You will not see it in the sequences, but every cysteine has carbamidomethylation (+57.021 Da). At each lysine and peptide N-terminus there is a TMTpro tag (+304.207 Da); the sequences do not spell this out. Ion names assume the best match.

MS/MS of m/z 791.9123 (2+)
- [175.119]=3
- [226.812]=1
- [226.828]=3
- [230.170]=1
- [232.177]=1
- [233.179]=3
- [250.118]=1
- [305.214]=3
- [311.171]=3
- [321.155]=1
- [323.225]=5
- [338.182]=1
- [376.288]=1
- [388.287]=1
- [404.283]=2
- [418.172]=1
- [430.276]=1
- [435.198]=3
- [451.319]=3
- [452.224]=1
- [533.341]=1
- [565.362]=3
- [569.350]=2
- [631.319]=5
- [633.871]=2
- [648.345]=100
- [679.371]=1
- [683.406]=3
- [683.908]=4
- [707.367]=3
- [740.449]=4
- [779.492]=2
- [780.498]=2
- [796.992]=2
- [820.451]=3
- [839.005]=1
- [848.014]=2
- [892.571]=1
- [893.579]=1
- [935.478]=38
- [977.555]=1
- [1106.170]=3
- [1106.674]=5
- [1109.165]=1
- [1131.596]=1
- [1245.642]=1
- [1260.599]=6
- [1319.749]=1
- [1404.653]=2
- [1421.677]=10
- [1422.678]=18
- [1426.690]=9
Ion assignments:
175.12	y1 +R
338.18	y2 +Y
452.22	y3 +N
648.35	y5 +PV
707.37	b4
820.45	b5 +L
935.48	b6 +D
1131.60	b8 +PV
1245.64	b9 +N
321.16	y2-NH3
435.20	y3-NH3
631.32	y5-NH3
679.37	a4
311.17	internal-PVN
305.21	whole tag
Best match: Q[Ammonia-loss]SGFLDPVNYR
Chance of being right: 70%
Alternatives: n/a
Observed mass: 1581.810 Da

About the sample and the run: The digestion used trypsin. MS used: Orbitrap Fusion Lumos.